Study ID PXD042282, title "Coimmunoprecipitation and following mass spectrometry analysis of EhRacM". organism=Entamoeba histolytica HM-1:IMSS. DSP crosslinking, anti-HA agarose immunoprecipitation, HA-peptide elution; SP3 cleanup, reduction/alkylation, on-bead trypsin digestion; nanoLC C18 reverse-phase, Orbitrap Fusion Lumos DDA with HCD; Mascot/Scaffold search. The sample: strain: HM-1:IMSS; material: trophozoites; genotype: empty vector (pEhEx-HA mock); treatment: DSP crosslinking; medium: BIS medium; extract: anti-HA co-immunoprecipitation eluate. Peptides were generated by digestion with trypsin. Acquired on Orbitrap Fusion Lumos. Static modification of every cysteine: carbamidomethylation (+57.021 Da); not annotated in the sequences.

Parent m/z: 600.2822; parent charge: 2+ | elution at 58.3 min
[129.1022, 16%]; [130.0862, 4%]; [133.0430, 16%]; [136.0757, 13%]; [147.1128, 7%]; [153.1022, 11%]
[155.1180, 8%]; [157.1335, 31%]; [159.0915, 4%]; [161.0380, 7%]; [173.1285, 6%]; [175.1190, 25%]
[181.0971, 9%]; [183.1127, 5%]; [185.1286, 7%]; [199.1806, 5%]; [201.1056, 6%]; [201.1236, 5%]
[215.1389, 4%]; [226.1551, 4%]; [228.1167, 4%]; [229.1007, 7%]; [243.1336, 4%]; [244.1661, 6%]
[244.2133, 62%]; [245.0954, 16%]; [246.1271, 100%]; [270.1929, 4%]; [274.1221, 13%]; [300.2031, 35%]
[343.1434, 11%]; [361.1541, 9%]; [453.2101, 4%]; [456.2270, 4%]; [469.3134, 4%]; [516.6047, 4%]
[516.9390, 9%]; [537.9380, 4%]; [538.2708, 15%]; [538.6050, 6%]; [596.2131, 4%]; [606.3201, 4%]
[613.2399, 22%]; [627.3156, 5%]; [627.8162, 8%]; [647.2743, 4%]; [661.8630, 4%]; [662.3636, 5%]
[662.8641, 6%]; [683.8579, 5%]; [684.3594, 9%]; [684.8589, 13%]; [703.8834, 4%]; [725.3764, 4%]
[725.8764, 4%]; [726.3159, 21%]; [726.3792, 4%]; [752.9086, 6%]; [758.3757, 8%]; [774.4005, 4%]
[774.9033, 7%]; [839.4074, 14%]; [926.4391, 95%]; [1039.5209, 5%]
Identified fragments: 175.12 -> y1, 453.21 -> y3, 613.24 -> y4, 839.41 -> y6, 926.44 -> y7, 1039.52 -> y8, 274.12 -> b2, 361.15 -> b3, 596.21 -> y4-NH3, 343.14 -> b3-H2O, 456.23 -> b4-H2O, 133.04 -> a1, 246.13 -> a2, 173.13 -> int IS-CO, 183.11 -> int IS-H2O, 201.12 -> int IS, 136.08 -> Imm-Y
First choice: CISLICYDR
Match confidence: 0.99
Molecular formula: C50H82N14O16S2 | Monoisotopic mass: 1198.5475 Da | Mass error: +2.0 ppm | Matched intensity: 45% | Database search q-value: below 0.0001 | Organism: Entamoeba histolytica | Observed mass: 1198.550 Da